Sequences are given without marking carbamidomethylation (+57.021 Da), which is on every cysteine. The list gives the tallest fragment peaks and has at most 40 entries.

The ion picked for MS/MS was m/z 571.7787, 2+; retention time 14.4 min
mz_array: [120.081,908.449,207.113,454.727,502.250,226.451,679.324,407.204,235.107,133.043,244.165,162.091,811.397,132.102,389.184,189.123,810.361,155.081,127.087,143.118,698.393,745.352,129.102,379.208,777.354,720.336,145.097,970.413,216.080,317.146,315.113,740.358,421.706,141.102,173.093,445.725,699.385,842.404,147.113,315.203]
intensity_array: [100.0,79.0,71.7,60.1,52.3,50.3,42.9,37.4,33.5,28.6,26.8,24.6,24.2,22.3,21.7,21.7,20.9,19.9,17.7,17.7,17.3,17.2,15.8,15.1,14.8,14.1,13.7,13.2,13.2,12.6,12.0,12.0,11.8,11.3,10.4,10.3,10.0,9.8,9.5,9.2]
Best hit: FSPATHPSEGL (prob. 99%)
Modifications: none
Formula: C51H75N13O17
Error: +2.2 ppm
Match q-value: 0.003
Source protein: Plasminogen (PLG, P00747)
Species: Homo sapiens
Precursor neutral mass: 1141.543 Da
Specificity: one end was not made by the enzyme
Residues whose order the peaks leave open: F1-S2, T5-H6, P7-E9
Peak annotations: 120.08 = immonium F, 132.10 = y1, 145.10 = int AT-CO, 155.08 = int AT-H2O, 173.09 = int AT, 189.12 = y2, 207.11 = a2, 235.11 = b2, 407.20 = int PATH, 445.73 = y9-H2O++, 454.73 = y9++, 502.25 = y5, 740.36 = y7, 811.40 = y8, 908.45 = y9

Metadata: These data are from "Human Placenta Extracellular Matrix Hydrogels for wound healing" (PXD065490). Organism of origin: Homo sapiens. Experimental condition: material: decellularized placental extracellular matrix. Digestion of the proteins employed trypsin. MS instrument: Orbitrap Exploris 480.